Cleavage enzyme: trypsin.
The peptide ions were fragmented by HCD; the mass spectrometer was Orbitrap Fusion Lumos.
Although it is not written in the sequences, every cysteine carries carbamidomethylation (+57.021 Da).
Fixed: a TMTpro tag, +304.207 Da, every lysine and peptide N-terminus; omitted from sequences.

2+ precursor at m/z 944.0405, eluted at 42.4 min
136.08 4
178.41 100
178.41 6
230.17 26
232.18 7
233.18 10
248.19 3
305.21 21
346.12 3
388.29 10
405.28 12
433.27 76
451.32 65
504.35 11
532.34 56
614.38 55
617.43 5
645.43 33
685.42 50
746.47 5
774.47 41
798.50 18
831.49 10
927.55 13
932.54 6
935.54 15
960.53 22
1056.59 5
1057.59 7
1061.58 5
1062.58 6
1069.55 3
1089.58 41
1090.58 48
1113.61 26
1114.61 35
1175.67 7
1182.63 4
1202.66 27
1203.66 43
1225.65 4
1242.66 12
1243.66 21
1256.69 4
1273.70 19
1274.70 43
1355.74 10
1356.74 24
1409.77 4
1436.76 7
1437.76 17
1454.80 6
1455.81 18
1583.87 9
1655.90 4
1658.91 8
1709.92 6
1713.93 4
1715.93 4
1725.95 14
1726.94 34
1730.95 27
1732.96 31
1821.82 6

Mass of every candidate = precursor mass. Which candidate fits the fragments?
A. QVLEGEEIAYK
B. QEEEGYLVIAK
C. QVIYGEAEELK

Candidate A. Count the b and y ions that match: 20 for A, 4 for B and 8 for C.

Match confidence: 99%
Assignments:
433.27  b1+
451.32  y1+
532.34  b2+
614.38  y2+
685.42  y3+
1090.58  b7+ iso1
1089.58  b7+
774.47  b4+
1114.61  y7+ iso1
645.43  b3+
1202.66  b8+
1113.61  y7+
960.53  b6+
305.21  whole tag
1273.70  b9+
798.50  y4+
927.55  y5+
1242.66  y8+
405.28  a1+
504.35  a2+
1355.74  y9+
831.49  b5+
1436.76  b10+
1454.80  y10+
932.54  a6+
1062.58  a7+ iso1
746.47  a4+
617.43  a3+
1056.59  y6+
1061.58  a7+
136.08  Y immonium